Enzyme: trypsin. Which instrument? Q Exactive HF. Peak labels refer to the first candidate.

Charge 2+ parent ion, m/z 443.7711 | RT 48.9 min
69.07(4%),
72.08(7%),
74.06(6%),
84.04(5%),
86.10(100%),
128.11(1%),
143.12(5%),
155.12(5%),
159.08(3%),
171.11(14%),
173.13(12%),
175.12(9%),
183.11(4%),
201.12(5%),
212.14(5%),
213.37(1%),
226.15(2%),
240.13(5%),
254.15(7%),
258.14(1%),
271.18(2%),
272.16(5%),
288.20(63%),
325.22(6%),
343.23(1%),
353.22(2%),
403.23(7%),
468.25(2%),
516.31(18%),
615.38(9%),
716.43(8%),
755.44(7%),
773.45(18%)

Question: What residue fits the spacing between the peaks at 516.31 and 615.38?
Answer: The gap amounts to 99.07; the matching residue is valine (V) at residue mass 99.07.

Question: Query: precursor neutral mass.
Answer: The value is 885.528 Da, the product of (m/z − 1.00728) and 2.

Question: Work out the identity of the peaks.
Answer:
y1 +R: 175.12
y2 +L: 288.20
y3 +D: 403.23
y4 +I: 516.31
y5 +V: 615.38
y6 +T: 716.43
y7 +G: 773.45
b2 +IG: 171.11
b3 +T: 272.16
y2-NH3: 271.18
y7-H2O: 755.44
b3-H2O: 254.15
b4-H2O: 353.22
a2: 143.12
internal-GT: 159.08
internal-TV-CO: 173.13
internal-TV-H2O: 183.11
internal-TV: 201.12
internal-GTV-H2O: 240.13
internal-GTV: 258.14
immonium V: 72.08
immonium T: 74.06
immonium L/I: 86.10

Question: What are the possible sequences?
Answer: IGTVIDLR (prob. 99%)

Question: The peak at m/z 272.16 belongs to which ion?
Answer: m/z 272.16 is labelled b3, which refers to the first 3 residues (IGT), charge 1+.